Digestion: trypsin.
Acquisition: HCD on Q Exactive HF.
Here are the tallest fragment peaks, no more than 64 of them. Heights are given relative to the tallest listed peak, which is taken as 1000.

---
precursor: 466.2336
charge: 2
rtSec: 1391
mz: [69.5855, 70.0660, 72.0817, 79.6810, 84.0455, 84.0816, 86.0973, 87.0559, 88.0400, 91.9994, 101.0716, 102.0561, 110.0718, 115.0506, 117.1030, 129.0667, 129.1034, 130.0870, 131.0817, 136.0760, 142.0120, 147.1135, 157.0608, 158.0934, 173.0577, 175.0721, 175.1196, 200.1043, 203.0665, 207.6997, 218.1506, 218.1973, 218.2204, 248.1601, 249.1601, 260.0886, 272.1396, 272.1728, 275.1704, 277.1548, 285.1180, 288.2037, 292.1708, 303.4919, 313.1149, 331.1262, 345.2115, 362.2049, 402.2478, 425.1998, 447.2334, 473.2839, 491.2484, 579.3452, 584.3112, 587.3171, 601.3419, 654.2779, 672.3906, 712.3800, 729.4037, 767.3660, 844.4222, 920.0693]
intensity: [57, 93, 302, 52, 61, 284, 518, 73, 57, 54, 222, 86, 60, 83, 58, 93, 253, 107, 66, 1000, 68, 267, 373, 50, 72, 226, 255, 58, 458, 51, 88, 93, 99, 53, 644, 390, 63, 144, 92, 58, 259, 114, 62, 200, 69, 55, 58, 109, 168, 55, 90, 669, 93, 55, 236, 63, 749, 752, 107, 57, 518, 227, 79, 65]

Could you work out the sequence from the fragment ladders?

Neutral precursor mass: 930.453 Da, from m/z 466.2336 at charge 2+.

From the C-terminus, the y series, with water plus one proton (19.018) as its origin:
y1 175.1196: +156.1018 = R
y2 288.2037: +113.0841 = L/I
y3 402.2478: +114.0441 = N
y4 473.2839: +71.0361 = A
y5 601.3419: +128.0580 = Q
y? 729.4037: +128.0618 = a gap that may be Q, or A + G (this step gives no order)
y? 844.4222: +115.0185 = D
The last y ion falls 87.04 short of MH+, which corresponds to S

b series, read from the N-terminus, starting from a proton (1.007):
b2 203.0665: +202.0592 = a gap that may be A + M, or C + V, or D + S (this step gives no order)
b3 260.0886: +57.0221 = G
b4 331.1262: +71.0376 = A

SDGAQANLR matches; calculated mass 930.452 Da. The ladders do not distinguish L from I.

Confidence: 99%
Ions assigned:
84.0455  Imm-Q-NH3
86.0973  Imm-L/I
87.0559  Imm-N
88.0400  Imm-D
101.0716  Imm-Q
158.0934  y1-NH3
175.0721  a2
175.1196  y1
203.0665  b2
260.0886  b3
288.2037  y2
313.1149  b4-H2O
331.1262  b4
402.2478  y3
473.2839  y4
584.3112  y5-NH3
601.3419  y5
712.3800  y7-NH3
729.4037  y7
844.4222  y8